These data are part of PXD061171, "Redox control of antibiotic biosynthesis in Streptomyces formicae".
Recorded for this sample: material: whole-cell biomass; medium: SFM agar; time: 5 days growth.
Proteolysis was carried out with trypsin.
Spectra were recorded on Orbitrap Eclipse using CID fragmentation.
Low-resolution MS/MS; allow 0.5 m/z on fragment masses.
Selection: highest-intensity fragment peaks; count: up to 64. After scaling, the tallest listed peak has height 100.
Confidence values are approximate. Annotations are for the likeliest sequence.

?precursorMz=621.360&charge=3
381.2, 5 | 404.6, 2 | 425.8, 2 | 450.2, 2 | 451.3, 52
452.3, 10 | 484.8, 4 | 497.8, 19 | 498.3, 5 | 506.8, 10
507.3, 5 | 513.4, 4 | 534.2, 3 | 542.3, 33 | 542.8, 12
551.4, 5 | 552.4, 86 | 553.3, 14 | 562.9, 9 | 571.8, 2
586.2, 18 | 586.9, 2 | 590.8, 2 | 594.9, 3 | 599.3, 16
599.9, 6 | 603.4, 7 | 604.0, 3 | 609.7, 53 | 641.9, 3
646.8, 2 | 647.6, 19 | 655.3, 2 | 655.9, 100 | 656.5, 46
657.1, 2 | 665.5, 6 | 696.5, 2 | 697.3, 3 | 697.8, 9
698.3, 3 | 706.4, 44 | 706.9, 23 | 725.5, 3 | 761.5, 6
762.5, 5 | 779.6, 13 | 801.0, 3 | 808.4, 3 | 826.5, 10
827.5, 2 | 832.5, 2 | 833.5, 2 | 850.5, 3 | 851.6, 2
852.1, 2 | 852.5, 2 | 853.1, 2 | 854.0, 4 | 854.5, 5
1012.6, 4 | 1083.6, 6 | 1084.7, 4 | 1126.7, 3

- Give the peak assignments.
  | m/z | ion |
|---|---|
| 451.3 | y1 +K[TMTpro] |
| 552.4 | y2 +T |
| 665.5 | y3 +L |
| 779.6 | y4 +N |
| 850.5 | y5 +A |
| 425.8 | y5++ |
| 655.3 | y9++ |
| 725.5 | b4 |
| 826.5 | b5 +T |
| 1012.6 | b6 +W |
| 506.8 | b6++ |
| 1083.6 | b7 +A |
| 542.3 | b7++ |
| 599.3 | b8++ +N |
| 761.5 | y4-H2O |
| 808.4 | b5-H2O |
| 497.8 | b6-H2O++ |
| 706.4 | b10++ or y10++ |
| 827.5 | b5 iso1 |
| 1084.7 | b7 iso1 |

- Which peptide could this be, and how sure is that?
  [TMTpro]-FTATTWANLTK[TMTpro]
Match confidence: confident, 99%

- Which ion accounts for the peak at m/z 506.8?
  Identity of m/z 506.8: b6++ - the first 6 residues (FTATTW), charge 2+.

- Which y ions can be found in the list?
  y1, y2, y3, y4, y5 and y9.

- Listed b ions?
  b4, b5, b6, b7 and b8.

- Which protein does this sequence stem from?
  Cyclohexadienyl dehydratase (KY5_0958c, A0A291Q3A5), residues 93 to 103.